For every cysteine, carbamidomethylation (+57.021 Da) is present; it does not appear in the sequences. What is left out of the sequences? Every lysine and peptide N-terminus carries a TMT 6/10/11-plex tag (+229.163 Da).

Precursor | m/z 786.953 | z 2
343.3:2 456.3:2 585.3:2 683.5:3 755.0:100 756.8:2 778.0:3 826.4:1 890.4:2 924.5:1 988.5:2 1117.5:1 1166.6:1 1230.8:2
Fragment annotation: y6+ at 683.5, y9+ at 988.5, y11+ at 1230.8, b1+ at 343.3, b2+ at 456.3, b3+ at 585.3, b6+ at 890.4, prec-H2O++ at 778.0
ID: LIESM[Oxidation]APGIIQR
Chance of being right: 90%
Alternatives: -
PTMs: oxidation on M5 | Cleavages seen: 4 of 11 | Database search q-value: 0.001 | Neutral mass: 1571.891 Da | Stretches of unproven order: S4-A6, P7-R12

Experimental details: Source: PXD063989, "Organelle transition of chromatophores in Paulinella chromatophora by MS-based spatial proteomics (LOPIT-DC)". The biological source of the sample is Paulinella chromatophora. Conditions of this sample: material: cells; channels: 10 differential centrifugation fractions plus whole cell lysate. Proteolytic enzyme: trypsin. Spectra were acquired by CID fragmentation; the instrument was Orbitrap Fusion Lumos. Fragment masses are of low resolution, good to about 0.5 m/z.